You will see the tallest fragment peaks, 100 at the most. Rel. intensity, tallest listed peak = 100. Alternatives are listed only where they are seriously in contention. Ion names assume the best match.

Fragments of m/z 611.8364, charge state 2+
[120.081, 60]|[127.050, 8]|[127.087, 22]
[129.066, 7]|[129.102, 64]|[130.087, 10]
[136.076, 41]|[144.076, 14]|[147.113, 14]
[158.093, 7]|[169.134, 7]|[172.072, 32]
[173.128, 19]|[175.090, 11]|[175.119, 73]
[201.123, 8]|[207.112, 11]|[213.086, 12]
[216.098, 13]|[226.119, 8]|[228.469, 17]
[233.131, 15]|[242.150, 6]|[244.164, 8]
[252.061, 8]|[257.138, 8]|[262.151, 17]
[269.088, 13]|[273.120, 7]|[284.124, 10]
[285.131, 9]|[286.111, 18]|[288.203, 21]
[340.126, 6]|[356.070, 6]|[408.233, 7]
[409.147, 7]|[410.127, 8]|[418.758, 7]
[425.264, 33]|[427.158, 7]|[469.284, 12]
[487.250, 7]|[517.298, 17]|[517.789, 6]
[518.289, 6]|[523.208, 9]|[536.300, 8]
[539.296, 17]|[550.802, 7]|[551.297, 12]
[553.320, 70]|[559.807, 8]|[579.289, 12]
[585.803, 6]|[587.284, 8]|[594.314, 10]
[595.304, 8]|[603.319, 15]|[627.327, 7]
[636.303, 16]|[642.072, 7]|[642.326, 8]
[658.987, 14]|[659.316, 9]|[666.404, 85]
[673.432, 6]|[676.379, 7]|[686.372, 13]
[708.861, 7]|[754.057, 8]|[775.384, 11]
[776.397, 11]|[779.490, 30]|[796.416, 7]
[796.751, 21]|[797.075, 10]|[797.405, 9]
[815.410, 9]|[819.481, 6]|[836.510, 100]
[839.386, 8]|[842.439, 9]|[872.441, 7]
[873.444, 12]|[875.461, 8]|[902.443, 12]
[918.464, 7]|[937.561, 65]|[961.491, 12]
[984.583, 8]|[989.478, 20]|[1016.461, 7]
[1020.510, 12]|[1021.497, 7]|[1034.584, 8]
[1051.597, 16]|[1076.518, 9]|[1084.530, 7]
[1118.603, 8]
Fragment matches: a2 at 144.076, y1-NH3 at 158.093, b2 at 172.072, y1 at 175.119, int(NT) at 216.098, int(IQ) at 242.150, b3-NH3 at 269.088, int(GNT) at 273.120, b3 at 286.111, y2 at 288.203, y3-NH3 at 408.233, y7 2+ at 418.758, y3 at 425.264, b5-NH3 at 427.158, y8 2+ at 469.284, y9-H2O 2+ at 517.298, y9-NH3 2+ at 517.789, y9-NH3 2+ isotope at 518.289, y4 at 553.320, prec-NH3 2+ at 603.319, y5 at 666.404, y6 at 779.490, y7-NH3 at 819.481, y7 at 836.510, y8 at 937.561, y9 at 1051.597
Top candidate: NGNTGLIQHLR
Match confidence: secure, 99%
Modified residues: none | Calculated monoisotopic mass: 1221.6578 Da | Mass error: +0.4 ppm | Explained intensity: 44% | Bond coverage: 9 of 10 | Source protein: Zinc finger protein with KRAB and SCAN domains 8 (ZKSCAN8, Q15776) | Protein's organism: Homo sapiens | Neutral mass: 1221.658 Da

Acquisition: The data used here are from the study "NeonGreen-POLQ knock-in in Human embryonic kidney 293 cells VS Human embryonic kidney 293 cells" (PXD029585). Sample source (organism): Homo sapiens. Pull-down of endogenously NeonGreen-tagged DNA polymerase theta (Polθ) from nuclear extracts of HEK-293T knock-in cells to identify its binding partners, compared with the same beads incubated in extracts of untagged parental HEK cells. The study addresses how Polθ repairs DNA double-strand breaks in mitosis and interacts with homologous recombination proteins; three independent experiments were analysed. Conditions of this sample: strain: HEK-293T; material: nuclear extract; extract: mNeonGreen-Trap immunoprecipitation. The protease here was trypsin. Peptides were fragmented with HCD and the spectra were recorded on Orbitrap Exploris 480.